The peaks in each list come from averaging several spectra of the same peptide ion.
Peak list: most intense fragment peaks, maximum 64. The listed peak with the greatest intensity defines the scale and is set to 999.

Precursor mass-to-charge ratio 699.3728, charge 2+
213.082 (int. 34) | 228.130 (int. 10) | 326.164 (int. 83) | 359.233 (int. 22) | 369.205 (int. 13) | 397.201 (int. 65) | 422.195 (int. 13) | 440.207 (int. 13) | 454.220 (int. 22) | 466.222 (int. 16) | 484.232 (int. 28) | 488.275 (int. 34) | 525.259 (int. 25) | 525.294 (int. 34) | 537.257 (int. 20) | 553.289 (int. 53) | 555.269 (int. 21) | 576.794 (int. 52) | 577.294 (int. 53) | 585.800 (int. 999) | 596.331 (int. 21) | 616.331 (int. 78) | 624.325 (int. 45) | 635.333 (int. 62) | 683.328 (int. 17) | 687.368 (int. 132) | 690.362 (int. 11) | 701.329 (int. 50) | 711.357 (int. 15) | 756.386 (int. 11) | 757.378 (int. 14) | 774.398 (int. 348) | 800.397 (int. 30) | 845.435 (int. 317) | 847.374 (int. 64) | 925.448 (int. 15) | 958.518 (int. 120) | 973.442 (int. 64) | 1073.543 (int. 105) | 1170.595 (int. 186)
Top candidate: AGVPDLASAQELAR
Certainty: 99%
Molecular formula: C59H100N18O21 | Calculated monoisotopic mass: 1396.7310 Da | Backbone bonds with an ion: 10 of 13
What each peak is:
- 359.23: y3
- 488.28: y4
- 616.33: y5
- 687.37: y6
- 774.40: y7
- 845.44: y8
- 958.52: y9
- 1073.54: y10
- 1170.60: y11
- 585.80: y11(2+)
- 635.33: y12(2+)
- 228.13: b3
- 440.21: b5
- 553.29: b6
- 624.33: b7
- 711.36: b8
- 756.39: y7-18
- 757.38: y7-17
- 576.79: y11-18(2+)
- 422.20: b5-18
- 525.29: a6
- 596.33: a7
- 690.36: prec-18(2+)
- 213.08: internal PD
- 326.16: internal PDL
- 397.20: internal PDLA
- 484.23: internal PDLAS
- 555.27: internal PDLASA
- 577.29: y11-18(2+) iso1

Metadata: organism=Zea mays. MS2 fragmentation method: CID.